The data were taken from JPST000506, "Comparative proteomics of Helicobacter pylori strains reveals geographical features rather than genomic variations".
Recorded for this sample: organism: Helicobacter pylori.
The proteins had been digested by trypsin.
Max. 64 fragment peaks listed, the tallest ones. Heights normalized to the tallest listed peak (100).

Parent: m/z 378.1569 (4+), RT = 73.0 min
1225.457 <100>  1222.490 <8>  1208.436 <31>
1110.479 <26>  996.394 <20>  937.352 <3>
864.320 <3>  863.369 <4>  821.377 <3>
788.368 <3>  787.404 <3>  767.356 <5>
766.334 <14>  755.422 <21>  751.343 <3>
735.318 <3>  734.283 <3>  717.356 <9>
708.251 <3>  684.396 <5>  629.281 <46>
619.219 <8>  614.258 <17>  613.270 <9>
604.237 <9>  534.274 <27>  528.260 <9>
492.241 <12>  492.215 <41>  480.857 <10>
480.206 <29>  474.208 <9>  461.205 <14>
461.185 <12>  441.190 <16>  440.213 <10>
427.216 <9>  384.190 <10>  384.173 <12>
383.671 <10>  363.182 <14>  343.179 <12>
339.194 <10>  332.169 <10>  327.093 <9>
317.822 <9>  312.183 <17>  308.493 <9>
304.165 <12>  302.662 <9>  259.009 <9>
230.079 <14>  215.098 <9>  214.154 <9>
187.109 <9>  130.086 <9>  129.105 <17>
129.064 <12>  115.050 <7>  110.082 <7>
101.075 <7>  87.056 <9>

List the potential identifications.
AGGVDNDDHHEGMR
Reliability: 99%
Other candidates: nothing close

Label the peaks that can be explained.
363.182 [y3]; 492.215 [y4]; 629.281 [y5]; 766.334 [y6]; 383.671 [y6(2+)]; 441.190 [y7(2+)]; 996.394 [y8]; 1225.457 [y10]; 461.185 [y12(3+)]; 480.206 [y13(3+)]; 129.064 [b2]; 474.208 [y4-18]; 863.369 [y7-18]; 1208.436 [y10-17]; 604.237 [y10-18(2+)]; 864.320 [b9-17]; 115.050 [internal GG]; 87.056 [Imm-N]

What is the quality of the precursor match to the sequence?
That is an error of -5.1 ppm, since the calculated m/z is 378.1588.

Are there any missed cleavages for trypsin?
Zero.